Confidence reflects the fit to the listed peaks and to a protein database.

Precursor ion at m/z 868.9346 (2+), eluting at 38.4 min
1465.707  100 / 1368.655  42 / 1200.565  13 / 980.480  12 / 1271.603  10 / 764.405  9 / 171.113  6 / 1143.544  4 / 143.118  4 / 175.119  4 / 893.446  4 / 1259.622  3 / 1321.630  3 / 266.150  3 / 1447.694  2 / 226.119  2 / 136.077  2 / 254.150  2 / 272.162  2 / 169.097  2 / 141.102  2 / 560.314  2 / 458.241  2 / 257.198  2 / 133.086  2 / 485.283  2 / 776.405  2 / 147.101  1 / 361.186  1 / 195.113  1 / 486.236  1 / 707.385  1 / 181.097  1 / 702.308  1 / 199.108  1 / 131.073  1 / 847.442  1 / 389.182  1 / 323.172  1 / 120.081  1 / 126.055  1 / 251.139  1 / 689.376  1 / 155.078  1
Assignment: GLTPPAGYSEGFTGNLR (99%)
Mass error: +1.0 ppm
Share of listed intensity explained: 90%
Backbone bonds with an ion: 12 of 16
Source protein: Uncharacterized protein (LOC112288087, A0A2K1JXR7)
Location: 31-47
Specificity: one end was not made by the enzyme
Interpreted peaks: {"175.119": "y1", "560.314": "y5", "707.385": "y6", "764.405": "y7", "893.446": "y8", "980.480": "y9", "1143.544": "y10", "1200.565": "y11", "1271.603": "y12", "1368.655": "y13", "1465.707": "y14", "171.113": "b2", "272.162": "b3", "689.376": "y6-H2O", "1447.694": "y14-H2O", "254.150": "b3-H2O", "143.118": "a2", "141.102": "int. PA-CO", "169.097": "int. PA", "181.097": "int. TP-H2O", "195.113": "int. PP", "199.108": "int. TP", "226.119": "int. PAG", "266.150": "int. PPA", "323.172": "int. PPAG", "389.182": "int. PAGY", "486.236": "int. PPAGY", "120.081": "imm. F", "136.077": "imm. Y"}

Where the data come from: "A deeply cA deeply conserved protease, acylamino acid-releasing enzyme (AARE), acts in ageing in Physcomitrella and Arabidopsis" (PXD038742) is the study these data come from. Sample conditions: organism: Physcomitrella patens. enzyme=trypsin. The mass spectrometer used for acquisition was Q Exactive.